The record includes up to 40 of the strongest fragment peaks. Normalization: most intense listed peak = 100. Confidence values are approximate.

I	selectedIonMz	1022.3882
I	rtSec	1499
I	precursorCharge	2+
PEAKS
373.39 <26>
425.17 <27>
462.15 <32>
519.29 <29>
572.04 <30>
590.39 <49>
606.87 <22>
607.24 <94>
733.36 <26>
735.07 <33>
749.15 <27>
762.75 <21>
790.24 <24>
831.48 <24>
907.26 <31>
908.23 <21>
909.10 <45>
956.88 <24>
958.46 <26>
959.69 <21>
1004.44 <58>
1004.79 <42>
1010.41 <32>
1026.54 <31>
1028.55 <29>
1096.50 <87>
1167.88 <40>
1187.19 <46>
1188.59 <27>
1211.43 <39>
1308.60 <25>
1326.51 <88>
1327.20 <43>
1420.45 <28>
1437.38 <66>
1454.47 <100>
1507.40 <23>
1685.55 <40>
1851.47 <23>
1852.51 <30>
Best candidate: MVQC(+57.02)AQDDSC(+57.02)NQSEESR
Confidence in the match: 99%
Chemical formula: C75H122N26O35S3
Precursor mass error: -5.4 ppm
Matched intensity: 53%
Cleavages seen: 10 of 16
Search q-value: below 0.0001
Organism: Prymnesium parvum
Observed mass: 2042.762 Da
Order not fixed by the main ion series: S9-N11, S13-R17
Peak labels: 519.29 [b4], 572.04 [b5-H2O], 590.39 [b5], 607.24 [y5], 735.07 [y6], 831.48 [y7-H2O], 907.26 [y15++], 956.88 [y16++], 1096.50 [y9], 1211.43 [y10], 1326.51 [y11], 1420.45 [b12-NH3], 1437.38 [b12], 1454.47 [y12], 1507.40 [b13-NH3 or y13-H2O], 1685.55 [y14], 1851.47 [b16-H2O]

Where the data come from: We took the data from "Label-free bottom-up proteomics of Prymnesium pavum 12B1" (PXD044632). The sample was obtained from Prymnesium parvum. The sample: strain: 12B1; material: lyophilized cell pellet; extract: tryptic peptides (urea/SDS lysate). The proteins had been digested by trypsin. Recorded with CID fragmentation (instrument: Orbitrap Fusion). The fragment scans are low resolution (about ±0.5 m/z).